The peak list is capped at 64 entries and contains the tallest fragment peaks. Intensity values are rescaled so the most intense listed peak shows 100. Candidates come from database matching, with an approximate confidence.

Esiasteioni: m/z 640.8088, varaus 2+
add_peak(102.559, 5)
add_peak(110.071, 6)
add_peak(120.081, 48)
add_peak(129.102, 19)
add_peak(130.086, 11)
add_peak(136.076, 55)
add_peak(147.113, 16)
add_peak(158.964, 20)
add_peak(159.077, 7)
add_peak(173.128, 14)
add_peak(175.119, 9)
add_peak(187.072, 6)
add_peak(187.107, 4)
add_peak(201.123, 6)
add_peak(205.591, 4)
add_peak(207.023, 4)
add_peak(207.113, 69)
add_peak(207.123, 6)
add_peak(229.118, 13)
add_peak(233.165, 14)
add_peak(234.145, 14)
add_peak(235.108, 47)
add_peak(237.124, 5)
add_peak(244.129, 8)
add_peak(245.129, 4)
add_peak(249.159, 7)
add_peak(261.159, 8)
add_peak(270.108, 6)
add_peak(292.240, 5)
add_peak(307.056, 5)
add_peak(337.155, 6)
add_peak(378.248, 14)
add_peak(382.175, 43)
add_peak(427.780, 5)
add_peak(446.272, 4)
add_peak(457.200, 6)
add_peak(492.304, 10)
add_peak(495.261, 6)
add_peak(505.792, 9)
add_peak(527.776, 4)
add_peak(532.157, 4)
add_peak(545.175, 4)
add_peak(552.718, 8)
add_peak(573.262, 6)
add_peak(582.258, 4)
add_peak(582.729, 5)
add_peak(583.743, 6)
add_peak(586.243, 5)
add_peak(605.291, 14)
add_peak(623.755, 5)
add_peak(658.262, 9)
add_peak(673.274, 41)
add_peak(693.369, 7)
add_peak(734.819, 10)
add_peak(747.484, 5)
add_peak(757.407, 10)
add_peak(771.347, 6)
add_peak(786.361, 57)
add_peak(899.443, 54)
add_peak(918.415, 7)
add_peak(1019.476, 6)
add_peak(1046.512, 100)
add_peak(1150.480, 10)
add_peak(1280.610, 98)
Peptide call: AYFLISEGGSSK plus a sodium ion in place of a proton (+21.982 Da), site not determined - 90%
Protein match: ABC-type dipeptide/oligopeptide/nickel transport system, permease component (NCAV_1567, A0A2K5ASW4)
Neutral mass: 1279.603 Da
Identified fragments:
* 1046.512 = y10
* 1280.610 = precursor
* 207.113 = a2
* 786.361 = y8
* 136.076 = imm. Y
* 899.443 = y9
* 120.081 = imm. F
* 235.108 = b2
* 382.175 = b3
* 673.274 = y7
* 129.102 = y1-H2O
* 147.113 = y1
* 173.128 = internal IS-CO
* 605.291 = y11^2
* 233.165 = internal FL-CO
* 234.145 = y2
* 130.086 = y1-NH3
* 261.159 = internal FL
* 201.123 = internal IS
* 495.261 = b4
* 586.243 = y6

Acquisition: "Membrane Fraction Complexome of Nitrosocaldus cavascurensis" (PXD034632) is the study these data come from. Sampled organism(s): Candidatus Nitrosocaldus cavascurensis. Conditions of this sample: material: cell membrane fraction; medium: freshwater medium with 1 mM ammonium chloride and 1 mM pyruvate; setting: bioreactor batch culture at 68 °C, pH 7.0; extract: n-dodecyl-beta-D-maltoside solubilized membrane proteins, blue-native PAGE gel bands. The proteins were cleaved with trypsin. The mass spectrometer used for acquisition was Q Exactive HF. Fragment m/z values are singly charged equivalents where a charge could be assigned, and as recorded otherwise.